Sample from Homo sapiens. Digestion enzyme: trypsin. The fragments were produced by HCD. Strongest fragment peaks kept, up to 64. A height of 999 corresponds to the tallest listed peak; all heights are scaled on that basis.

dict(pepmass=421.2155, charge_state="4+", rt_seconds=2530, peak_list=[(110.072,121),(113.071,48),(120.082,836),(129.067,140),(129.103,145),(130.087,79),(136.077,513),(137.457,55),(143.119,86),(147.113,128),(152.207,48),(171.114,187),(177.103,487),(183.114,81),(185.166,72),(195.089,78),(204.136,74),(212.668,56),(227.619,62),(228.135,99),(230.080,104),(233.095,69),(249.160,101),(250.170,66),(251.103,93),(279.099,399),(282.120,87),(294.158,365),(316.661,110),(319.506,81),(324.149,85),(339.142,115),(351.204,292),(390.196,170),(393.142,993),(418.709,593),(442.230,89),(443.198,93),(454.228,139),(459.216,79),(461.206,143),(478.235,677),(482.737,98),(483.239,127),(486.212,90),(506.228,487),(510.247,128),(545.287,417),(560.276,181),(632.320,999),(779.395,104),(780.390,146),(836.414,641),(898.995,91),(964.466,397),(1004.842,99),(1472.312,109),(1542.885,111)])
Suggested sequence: YDNIVIGAGFSGHGFK
Confidence: very high, 99%
Modifications: none | Chemical formula: C78H112N20O22 | Calculated monoisotopic mass: 1680.8260 Da | Precursor error: +4.1 ppm | Explained intensity: 75% | Bonds covered: 11 of 15 | Taxon: Homo sapiens
Explained peaks:
m/z 110.072: imm H
m/z 120.082: imm F
m/z 129.067: internal GA
m/z 129.103: y1-H2O
m/z 130.087: y1-NH3
m/z 136.077: imm Y
m/z 143.119: internal IG-CO
m/z 147.113: y1
m/z 171.114: internal IG
m/z 195.089: internal GH
m/z 228.135: internal NI
m/z 230.080: internal DN
m/z 251.103: a2
m/z 279.099: b2
m/z 282.120: internal SGH
m/z 316.661: y6 2+
m/z 339.142: internal SGHG
m/z 351.204: y3
m/z 390.196: y7 2+
m/z 393.142: b3
m/z 418.709: y8 2+
m/z 442.230: internal DNIV
m/z 454.228: y9 2+
m/z 478.235: a4
m/z 482.737: y10 2+
m/z 506.228: b4
m/z 545.287: y5
m/z 632.320: y6
m/z 779.395: y7
m/z 836.414: y8
m/z 964.466: y10